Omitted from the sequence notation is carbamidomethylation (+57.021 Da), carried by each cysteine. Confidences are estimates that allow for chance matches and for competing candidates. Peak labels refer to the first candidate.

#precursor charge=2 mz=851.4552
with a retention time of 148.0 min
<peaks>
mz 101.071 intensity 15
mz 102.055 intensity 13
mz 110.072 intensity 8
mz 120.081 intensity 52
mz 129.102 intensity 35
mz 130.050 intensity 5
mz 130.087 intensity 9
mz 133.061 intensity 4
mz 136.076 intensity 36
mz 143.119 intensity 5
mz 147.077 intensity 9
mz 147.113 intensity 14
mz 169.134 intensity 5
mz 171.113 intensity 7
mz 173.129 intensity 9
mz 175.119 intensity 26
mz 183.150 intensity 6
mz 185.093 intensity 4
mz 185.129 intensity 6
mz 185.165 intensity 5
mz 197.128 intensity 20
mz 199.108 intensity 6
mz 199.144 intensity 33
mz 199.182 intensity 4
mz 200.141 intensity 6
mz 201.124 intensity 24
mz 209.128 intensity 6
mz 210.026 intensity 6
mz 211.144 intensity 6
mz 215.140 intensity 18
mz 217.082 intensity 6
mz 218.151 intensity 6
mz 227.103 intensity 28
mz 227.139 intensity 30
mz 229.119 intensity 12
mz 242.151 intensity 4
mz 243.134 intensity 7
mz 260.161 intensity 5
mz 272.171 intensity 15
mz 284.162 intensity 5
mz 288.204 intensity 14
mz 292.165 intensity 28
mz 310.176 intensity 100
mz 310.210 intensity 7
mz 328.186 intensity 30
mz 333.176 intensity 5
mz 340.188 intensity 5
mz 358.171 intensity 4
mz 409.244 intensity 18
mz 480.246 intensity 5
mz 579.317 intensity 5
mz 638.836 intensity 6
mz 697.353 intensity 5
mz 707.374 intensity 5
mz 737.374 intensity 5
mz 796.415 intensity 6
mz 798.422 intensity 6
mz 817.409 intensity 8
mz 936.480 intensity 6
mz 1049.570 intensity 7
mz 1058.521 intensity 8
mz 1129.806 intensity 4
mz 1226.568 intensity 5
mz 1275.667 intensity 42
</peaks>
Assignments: 147.11 -> y1 +K, 218.15 -> y2 +A, 333.18 -> y3 +D, 480.25 -> y4 +F, 579.32 -> y5 +V, 707.37 -> y6 +Q, 936.48 -> y8 +TQ, 1049.57 -> y9 +L, 1275.67 -> y11 +PE, 227.14 -> b2 +(ac)-AL, 328.19 -> b3 +T, 129.10 -> y1-18, 130.09 -> y1-17, 200.14 -> y2-18, 201.12 -> y2-17, 817.41 -> y7-18, 209.13 -> b2-18, 310.18 -> b3-18, 409.24 -> b4-18, 199.14 -> a2, 169.13 -> internal-VP-28, 197.13 -> internal-VP, 199.11 -> internal-PE-28, 215.14 -> internal-LT, 227.10 -> internal-PE, 243.13 -> internal-EL, 340.19 -> internal-PEL, 358.17 -> internal-TQQ, 697.35 -> internal-PELTQQ, 101.07 -> immonium Q, 102.06 -> immonium E, 120.08 -> immonium F
Shortlist:
1. (ac)-ALTVPELTQQVFDAK (prob. 0.99)
Mods: acetylation on the N-terminus
Molecular formula: C77H124N18O25
Bond coverage: 11 of 14
From protein: Tubulin beta chain (TUBB, P07437)
Location: 283-297
Taxon: Homo sapiens
Observed mass: 1700.896 Da
Residues the ladder does not order: A1-L2, P5-E6, T8-Q9

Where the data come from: Sample origin: Homo sapiens. The sample: material: purified centrosomes; extract: centrosome fraction; method: nanoLC-MS/MS, Q Exactive. Digested with trypsin. Dissociation method: HCD.